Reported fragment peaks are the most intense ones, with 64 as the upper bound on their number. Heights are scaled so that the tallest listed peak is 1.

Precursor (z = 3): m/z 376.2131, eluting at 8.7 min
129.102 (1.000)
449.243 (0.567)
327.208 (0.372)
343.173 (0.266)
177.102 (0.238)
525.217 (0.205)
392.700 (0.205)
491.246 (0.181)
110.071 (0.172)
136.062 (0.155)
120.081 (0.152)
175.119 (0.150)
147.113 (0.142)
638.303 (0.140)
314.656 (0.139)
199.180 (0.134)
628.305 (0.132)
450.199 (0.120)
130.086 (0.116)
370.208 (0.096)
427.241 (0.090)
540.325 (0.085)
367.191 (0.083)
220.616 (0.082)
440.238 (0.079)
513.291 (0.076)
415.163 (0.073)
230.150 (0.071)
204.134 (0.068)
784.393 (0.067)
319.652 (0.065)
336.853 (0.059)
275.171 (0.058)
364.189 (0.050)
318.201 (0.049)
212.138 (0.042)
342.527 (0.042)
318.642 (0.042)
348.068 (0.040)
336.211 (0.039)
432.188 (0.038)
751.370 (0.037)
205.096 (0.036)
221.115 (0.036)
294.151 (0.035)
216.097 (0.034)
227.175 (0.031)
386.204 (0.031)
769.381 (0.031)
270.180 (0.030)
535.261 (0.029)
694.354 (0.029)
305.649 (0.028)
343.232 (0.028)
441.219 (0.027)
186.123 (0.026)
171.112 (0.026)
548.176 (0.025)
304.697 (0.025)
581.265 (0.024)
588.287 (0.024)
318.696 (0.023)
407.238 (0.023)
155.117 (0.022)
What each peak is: 147.113 y1 +K | 204.134 y2 +G | 275.171 y3 +A | 491.246 y5 +SE | 628.305 y6 +H | 314.656 y6^2 | 364.189 y7^2 +V | 784.393 y8 +G | 392.700 y8^2 | 449.243 y9^2 +L | 513.291 y10^2 +K | 342.527 y10^3 | 230.150 b2 +TK | 343.232 b3 +L | 318.696 b6^2 +GVH | 129.102 y1-H2O | 130.086 y1-NH3 | 186.123 y2-H2O | 386.204 y4-H2O | 305.649 y6-H2O^2 | 440.238 y9-H2O^2 | 212.138 b2-H2O | 370.208 precursor-H2O^3 | 270.180 internal-LGV | 407.238 internal-LGVH | 110.071 Imm-H
Possible peptides:
#1 TKLGVHSEAGK | firm, 99%
Modifications: none
Calculated mass: 1125.6142 Da
Mass error: +2.9 ppm
Intensity explained: 53%
Bonds covered: 9 of 10
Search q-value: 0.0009
Organism: Pseudomonas aeruginosa
Measured neutral mass: 1125.617 Da
Order not shown by the fragments: S7-E8

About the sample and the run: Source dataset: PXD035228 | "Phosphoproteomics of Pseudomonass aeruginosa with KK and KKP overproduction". This sample is of Pseudomonas aeruginosa PAO1 origin. Recorded for this sample: strain: PAO1; genotype: overexpression of pfkA-pfkB-pfpC (KKP) from pHERD20T; treatment: L-arabinose induction; medium: LB with ampicillin. Protease: trypsin. Instrument: Q Exactive HF; fragmentation: HCD.